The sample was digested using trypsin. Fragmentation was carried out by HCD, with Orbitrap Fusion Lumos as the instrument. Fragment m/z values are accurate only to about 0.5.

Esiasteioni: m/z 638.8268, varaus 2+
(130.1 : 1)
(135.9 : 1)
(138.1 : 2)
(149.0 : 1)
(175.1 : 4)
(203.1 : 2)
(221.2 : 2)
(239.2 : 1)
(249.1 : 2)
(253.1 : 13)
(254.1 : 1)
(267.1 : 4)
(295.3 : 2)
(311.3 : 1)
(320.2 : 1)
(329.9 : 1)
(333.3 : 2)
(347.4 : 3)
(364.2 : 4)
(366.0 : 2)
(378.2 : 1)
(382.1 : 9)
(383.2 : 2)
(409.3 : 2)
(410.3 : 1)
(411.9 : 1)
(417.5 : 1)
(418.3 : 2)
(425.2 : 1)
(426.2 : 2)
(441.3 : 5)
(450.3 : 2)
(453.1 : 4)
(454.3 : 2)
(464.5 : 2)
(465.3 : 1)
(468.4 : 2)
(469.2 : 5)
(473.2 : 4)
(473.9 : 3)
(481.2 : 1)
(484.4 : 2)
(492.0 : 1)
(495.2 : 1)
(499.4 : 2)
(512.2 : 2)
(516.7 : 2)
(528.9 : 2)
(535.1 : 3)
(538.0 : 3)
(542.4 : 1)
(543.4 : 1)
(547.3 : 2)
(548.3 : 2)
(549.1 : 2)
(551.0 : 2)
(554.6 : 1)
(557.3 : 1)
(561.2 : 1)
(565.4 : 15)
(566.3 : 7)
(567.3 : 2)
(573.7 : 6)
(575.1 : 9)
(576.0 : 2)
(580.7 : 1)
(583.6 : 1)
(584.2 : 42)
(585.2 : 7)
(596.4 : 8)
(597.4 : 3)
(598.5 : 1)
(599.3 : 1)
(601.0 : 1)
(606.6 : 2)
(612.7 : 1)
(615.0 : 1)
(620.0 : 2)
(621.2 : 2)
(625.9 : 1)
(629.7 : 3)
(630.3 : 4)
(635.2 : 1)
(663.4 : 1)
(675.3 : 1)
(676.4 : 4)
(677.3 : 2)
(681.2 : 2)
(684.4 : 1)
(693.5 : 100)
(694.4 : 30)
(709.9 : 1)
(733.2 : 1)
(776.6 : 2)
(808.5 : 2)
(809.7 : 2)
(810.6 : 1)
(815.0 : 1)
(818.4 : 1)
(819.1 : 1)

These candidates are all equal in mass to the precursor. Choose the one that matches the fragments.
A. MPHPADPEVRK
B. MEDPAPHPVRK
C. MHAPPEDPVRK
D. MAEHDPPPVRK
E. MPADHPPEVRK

Answer: D

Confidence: 99%
What each peak is: a2+ = 175.1, b2+ = 203.1, y6++ = 347.4, a4+ = 441.3, b4+ = 469.2, y9++ = 538.0, b5+ = 584.2, b5+ M+1 = 585.2, y5+ = 596.4, y5+ M+1 = 597.4, y6-NH3+ = 676.4, y6-NH3+ M+1 = 677.3, y6+ = 693.5, y6+ M+1 = 694.4, y7+ = 808.5